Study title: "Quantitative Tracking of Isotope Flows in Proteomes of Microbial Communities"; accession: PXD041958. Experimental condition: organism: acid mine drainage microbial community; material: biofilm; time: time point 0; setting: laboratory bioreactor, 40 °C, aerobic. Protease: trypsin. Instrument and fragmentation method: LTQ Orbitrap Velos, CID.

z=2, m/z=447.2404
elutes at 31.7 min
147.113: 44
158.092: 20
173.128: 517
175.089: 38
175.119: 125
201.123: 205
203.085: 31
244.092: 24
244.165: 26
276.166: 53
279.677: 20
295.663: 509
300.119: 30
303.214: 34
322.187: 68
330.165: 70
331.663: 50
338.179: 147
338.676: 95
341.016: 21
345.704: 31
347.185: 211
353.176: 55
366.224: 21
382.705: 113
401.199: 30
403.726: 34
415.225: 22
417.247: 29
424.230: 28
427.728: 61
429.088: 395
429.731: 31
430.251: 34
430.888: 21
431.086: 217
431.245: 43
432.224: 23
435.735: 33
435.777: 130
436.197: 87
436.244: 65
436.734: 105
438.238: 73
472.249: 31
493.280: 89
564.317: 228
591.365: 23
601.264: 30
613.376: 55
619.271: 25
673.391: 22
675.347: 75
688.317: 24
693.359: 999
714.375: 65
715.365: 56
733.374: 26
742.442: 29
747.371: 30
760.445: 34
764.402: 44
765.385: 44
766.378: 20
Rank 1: SIEASMKK 99%
PTMs: none
Molecular formula: C37H68N10O13S
Calculated monoisotopic mass: 892.4688 Da
Error: -2.9 ppm
Share of listed intensity explained: 47%
Backbone bonds with an ion: 6 of 7
Measured neutral mass: 892.466 Da
Stretches of unproven order: S5-M6
Interpreted peaks: 147.11 -> y1, 173.13 -> a2, 201.12 -> b2, 330.17 -> b3, 338.18 -> y6-H2O 2+, 347.19 -> y6 2+, 401.20 -> b4, 403.73 -> y7 2+, 438.24 -> precursor-H2O 2+, 493.28 -> y4, 564.32 -> y5, 601.26 -> b6-H2O, 619.27 -> b6, 675.35 -> y6-H2O, 693.36 -> y6, 747.37 -> b7